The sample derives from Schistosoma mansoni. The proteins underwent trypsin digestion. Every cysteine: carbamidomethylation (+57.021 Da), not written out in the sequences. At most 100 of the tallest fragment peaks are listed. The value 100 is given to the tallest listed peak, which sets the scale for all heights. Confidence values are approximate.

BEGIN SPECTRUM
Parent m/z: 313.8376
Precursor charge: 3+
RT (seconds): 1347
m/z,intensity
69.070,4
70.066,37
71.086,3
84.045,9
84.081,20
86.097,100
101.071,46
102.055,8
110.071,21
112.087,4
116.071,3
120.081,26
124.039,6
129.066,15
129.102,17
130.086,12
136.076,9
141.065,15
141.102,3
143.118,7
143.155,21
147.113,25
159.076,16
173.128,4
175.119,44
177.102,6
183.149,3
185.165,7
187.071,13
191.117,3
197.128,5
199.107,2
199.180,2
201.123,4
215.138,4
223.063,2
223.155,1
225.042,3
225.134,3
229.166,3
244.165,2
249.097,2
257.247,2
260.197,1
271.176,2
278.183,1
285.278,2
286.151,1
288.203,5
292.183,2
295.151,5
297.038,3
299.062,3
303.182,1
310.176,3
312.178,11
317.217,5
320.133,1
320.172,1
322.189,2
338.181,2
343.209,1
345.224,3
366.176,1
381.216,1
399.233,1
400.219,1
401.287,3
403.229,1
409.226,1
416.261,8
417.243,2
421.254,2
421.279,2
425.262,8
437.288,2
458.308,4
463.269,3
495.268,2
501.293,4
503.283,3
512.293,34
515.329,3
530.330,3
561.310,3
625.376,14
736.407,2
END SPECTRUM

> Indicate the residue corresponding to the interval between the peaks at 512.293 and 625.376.
Difference 113.083, in line with leucine or isoleucine (L/I) (residue mass 113.084).

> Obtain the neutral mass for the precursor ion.
By the relation M = (m/z − 1.00728) × 3, M is 938.491 Da.

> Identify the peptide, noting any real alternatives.
GAGELSLHR (0.99)

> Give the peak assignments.
175.119 -> y1 | 312.178 -> y2 | 425.262 -> y3 | 512.293 -> y4 | 625.376 -> y5 | 129.066 -> b2 | 295.151 -> y2-NH3 | 495.268 -> y4-NH3 | 736.407 -> y6-H2O | 101.071 -> a2 | 159.076 -> GE-CO internal | 173.128 -> LS-CO internal | 187.071 -> GE internal | 201.123 -> LS internal | 320.172 -> SLH-H2O internal | 338.181 -> SLH internal | 84.045 -> E-H2O immonium | 86.097 -> L/I immonium | 102.055 -> E immonium | 110.071 -> H immonium | 112.087 -> R-NH3 immonium

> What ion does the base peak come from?
m/z 86.097, ion L/I immonium, the immonium ion of leucine or isoleucine.

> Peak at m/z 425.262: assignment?
That peak, m/z 425.262, is y3: the last 3 residues (LHR), charge 1+.

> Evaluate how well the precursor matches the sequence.
The deviation from the calculated m/z of 313.8384 is -2.6 ppm.